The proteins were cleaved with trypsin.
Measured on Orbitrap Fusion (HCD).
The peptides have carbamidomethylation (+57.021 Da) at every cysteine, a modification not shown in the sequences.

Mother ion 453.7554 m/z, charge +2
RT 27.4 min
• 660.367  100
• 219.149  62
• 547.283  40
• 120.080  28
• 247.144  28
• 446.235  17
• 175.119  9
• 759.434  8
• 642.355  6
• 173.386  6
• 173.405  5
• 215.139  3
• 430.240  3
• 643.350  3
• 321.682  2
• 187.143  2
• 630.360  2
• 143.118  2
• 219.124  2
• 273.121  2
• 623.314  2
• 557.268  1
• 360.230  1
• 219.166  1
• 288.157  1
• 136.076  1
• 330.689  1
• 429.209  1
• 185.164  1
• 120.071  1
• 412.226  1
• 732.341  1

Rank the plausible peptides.
FVLTGVN[Deamidated]R
Assignment confidence: confident, 98%

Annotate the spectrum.
120.080 immonium F; 175.119 y1; 187.143 int LT-CO; 215.139 int LT; 219.149 a2; 247.144 b2; 273.121 y2-NH3; 321.682 y6-H2O²⁺; 330.689 y6²⁺; 360.230 b3; 429.209 y4-NH3; 446.235 y4; 547.283 y5; 642.355 y6-H2O; 660.367 y6; 759.434 y7

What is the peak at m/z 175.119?
The identity of the m/z 175.119 peak is y1: the last residue (R), charge 1+.

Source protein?
Glycosyltransferase RgtA/B/C/D-like domain-containing protein (FEAC_29130, A0A0D8FQC8), residues 660 to 667.